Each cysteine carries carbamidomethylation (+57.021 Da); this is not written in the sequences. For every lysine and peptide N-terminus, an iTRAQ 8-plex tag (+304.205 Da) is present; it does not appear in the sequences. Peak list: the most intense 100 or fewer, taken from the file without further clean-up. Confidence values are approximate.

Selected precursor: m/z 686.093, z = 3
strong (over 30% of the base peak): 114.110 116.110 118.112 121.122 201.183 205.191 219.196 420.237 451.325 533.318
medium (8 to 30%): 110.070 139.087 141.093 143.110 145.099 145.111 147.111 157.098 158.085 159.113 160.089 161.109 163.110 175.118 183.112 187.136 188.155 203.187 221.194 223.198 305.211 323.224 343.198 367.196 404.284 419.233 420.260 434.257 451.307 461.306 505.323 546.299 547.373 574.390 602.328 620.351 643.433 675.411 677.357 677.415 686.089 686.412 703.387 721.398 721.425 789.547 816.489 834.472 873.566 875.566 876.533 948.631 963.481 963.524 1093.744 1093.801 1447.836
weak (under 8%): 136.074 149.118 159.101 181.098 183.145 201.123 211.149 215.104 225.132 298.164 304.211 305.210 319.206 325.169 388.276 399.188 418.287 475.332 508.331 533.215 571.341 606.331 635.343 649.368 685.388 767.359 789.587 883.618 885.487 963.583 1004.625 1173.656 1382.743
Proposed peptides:
  DLSTIEPLKK | 50%
  DISTLEPLKK | 50%
Assignments for the first candidate: tag reporter at 114.110 | tag reporter at 116.110 | tag reporter at 118.112 | tag reporter at 121.122 | whole tag at 305.210 | b1 at 420.237 | y1 at 451.307 | a2 at 505.323 | b2 at 533.318 | y4++ at 547.373 | b3 at 620.351 | precursor+++ at 686.089 | b4-H2O at 703.387 | b4 at 721.398 | b5 at 834.472 | y2 at 883.618 | b6 at 963.524 | y4 at 1093.744 | b8 at 1173.656

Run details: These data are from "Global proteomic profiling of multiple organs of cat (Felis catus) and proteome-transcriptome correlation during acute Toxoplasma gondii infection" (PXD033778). In terms of species, the sample is from Felis catus. Conditions of this sample: time: 7 days post-infection. The protein sample was treated with trypsin for digestion. The instrument was TripleTOF 5600.